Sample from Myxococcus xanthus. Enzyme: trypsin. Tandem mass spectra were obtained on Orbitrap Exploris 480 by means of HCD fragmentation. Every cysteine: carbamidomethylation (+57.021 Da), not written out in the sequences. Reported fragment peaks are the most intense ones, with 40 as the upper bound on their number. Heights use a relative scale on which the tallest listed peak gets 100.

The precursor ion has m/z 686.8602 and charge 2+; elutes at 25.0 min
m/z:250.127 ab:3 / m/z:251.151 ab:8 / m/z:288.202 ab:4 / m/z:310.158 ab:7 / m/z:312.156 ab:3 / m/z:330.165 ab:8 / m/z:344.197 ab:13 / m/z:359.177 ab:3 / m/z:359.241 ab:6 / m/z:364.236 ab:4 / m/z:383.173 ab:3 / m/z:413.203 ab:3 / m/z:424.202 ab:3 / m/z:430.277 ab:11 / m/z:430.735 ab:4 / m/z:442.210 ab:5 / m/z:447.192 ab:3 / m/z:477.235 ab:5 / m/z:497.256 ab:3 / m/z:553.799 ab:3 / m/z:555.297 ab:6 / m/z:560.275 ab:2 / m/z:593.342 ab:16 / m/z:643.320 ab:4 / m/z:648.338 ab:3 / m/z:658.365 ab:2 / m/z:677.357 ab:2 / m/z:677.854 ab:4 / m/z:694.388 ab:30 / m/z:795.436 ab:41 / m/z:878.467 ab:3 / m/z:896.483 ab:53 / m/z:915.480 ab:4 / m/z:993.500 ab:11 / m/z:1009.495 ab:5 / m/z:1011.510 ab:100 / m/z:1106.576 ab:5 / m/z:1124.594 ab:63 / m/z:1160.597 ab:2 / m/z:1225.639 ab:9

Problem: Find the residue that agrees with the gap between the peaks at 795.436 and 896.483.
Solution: The step is 101.047; threonine (T) has residue mass 101.048 and matches it.

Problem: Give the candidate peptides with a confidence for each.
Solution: FTIDTTTYAALR
Confidence: 99%

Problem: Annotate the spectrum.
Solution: 288.202 is y2 | 312.156 is internal TID-H2O | 330.165 is internal TID | 344.197 is b3-H2O | 359.241 is y3 | 430.277 is y4 | 477.235 is b4 | 497.256 is y9-H2O^2+ | 553.799 is y10-H2O^2+ | 560.275 is b5-H2O | 593.342 is y5 | 677.357 is y6-NH3 | 677.854 is prec-H2O^2+ | 694.388 is y6 | 795.436 is y7 | 878.467 is y8-H2O | 896.483 is y8 | 993.500 is y9-H2O | 1011.510 is y9 | 1106.576 is y10-H2O | 1124.594 is y10 | 1225.639 is y11